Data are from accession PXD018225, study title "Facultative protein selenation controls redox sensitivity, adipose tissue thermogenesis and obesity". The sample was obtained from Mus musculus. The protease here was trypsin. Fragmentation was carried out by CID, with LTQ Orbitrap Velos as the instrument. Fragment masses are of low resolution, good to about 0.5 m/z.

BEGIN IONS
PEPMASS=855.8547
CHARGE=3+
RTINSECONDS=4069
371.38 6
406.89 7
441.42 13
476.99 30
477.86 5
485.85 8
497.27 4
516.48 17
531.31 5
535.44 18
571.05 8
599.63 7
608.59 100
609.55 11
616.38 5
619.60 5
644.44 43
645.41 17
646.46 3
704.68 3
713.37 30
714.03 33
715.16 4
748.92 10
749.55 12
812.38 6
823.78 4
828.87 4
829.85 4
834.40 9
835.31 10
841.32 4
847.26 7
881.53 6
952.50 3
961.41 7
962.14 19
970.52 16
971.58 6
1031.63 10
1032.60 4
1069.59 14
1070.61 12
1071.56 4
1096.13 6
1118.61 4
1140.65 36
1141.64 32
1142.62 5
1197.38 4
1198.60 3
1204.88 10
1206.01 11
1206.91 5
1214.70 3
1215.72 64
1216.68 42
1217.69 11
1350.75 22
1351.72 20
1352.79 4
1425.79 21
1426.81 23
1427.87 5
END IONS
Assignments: 1031.63 is y5, 516.48 is y5++, 1118.61 is y6, 1215.72 is y7, 608.59 is y7++, 1425.79 is y9, 713.37 is y9++, 748.92 is y10++, 834.40 is y12++, 531.31 is b3, 644.44 is b4, 812.38 is b6, 970.52 is b8, 1069.59 is b9, 535.44 is b9++, 1140.65 is b10, 571.05 is b10++, 1350.75 is b12, 1096.13 is b18++, 881.53 is b7-H2O, 616.38 is a4, 645.41 is b4 isotope, 971.58 is b8 isotope, 1032.60 is y5 isotope, 1141.64 is b10 isotope, 1216.68 is y7 isotope, 1351.72 is b12 isotope, 1426.81 is y9 isotope
Likeliest peptide: [+229.1629]-GPFLPASAVAPIPSPSNK[+229.1629]K[+229.1629]
Probability: 0.99
Could also be: none found
Mods: a TMT 6/10/11-plex tag on the N-terminus, a TMT 6/10/11-plex tag on K18 and a TMT 6/10/11-plex tag on K19 | Chemical formula: C111[13C]12H200N25[15N]3O30 | Monoisotopic mass: 2564.5299 Da | Precursor error: +4.8 ppm | Share of listed intensity explained: 67% | Backbone bonds with an ion: 11 of 18 | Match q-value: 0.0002 | Protein: FAST kinase domain-containing protein 4 (Tbrg4, Q91YM4) | Residues: 469-487 | Precursor neutral mass: 2564.542 Da